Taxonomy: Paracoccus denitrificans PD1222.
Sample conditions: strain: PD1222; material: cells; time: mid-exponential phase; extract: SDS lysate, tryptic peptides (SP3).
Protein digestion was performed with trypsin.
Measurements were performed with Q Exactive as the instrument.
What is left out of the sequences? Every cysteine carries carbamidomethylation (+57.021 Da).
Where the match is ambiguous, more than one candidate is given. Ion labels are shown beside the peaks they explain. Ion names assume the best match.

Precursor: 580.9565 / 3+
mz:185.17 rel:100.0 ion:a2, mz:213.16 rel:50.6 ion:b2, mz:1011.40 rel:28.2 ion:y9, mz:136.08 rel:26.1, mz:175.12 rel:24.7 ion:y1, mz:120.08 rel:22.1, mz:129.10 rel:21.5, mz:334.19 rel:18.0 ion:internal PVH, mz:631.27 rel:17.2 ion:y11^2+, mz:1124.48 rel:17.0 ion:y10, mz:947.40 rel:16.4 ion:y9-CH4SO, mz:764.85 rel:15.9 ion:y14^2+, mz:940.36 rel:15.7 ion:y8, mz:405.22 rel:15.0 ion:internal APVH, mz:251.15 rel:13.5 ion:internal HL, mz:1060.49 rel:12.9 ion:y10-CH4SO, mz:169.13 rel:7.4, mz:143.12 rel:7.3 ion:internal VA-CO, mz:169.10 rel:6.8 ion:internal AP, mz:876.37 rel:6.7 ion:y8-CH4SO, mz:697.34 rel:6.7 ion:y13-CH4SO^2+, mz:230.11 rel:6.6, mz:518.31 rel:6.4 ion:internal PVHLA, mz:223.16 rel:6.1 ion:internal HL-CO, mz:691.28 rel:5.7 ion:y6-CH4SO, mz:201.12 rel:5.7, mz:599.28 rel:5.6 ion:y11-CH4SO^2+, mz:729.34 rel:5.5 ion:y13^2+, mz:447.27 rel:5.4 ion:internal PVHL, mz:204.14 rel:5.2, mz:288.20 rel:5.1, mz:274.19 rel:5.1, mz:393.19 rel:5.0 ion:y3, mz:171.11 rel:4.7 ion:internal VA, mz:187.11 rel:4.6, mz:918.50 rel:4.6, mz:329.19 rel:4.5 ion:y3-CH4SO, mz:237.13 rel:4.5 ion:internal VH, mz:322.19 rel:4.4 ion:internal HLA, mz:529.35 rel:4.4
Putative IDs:
1. IVAPVHLAGQSCDM[Oxidation]AR (0.99)
Mass error: +1.7 ppm
Share of listed intensity explained: 78%
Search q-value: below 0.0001
From protein: DegT/DnrJ/EryC1/StrS aminotransferase (Pden_3557, A1B7Y3)